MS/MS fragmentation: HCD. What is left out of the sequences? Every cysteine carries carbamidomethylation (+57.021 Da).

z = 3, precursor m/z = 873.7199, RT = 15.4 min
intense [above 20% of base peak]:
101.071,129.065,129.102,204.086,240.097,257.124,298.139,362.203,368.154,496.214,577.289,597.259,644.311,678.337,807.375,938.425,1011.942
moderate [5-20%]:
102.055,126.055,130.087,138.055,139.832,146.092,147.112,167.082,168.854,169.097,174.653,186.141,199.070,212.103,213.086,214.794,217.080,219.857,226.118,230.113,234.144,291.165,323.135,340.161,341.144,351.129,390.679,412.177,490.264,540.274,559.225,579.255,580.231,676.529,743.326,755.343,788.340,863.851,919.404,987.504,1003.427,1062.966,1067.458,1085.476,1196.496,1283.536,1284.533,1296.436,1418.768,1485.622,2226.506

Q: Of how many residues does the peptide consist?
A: Number of residues: 24.

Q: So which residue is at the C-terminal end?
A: K, that is, lysine.

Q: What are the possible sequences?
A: [Gln->pyro-Glu]-QQQQTPAENKAESEEMETSQAGSK
Probability correct: 99%

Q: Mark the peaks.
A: imm. Q 101.071; imm. E 102.055; internal-AG 129.065; y1-H2O 129.102; y1-NH3 130.087; y1 147.112; internal-PA 169.097; internal-ES-H2O 199.070; a2 212.103; internal-ES 217.080; internal-QT 230.113; y2 234.144; b2 240.097; internal-QQ 257.124; y3 291.165; internal-PAE 298.139; a3 340.161; b3-NH3 351.129; y4 362.203; b3 368.154; y5 490.264; b4 496.214; internal-PAENK 540.274; y6 577.289; b5-H2O 579.255; b5-NH3 580.231; b5 597.259; y7 678.337; y8 807.375; y17-NH3(2+) 919.404; y9 938.425; y19-NH3(2+) 1003.427; y19(2+) 1011.942; y10 1067.458; y11 1196.496; y12 1283.536; y12 13C 1284.533

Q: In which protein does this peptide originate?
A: Heat shock 70 kDa protein 4 (HSPA4, P34932), residues 534 to 557.

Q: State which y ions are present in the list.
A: y1, y2, y3, y4, y5, y6, y7, y8, y9, y10, y11, y12 and y19.

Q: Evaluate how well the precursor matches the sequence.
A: The calculated value is m/z 873.7207, and the resulting error is -0.9 ppm.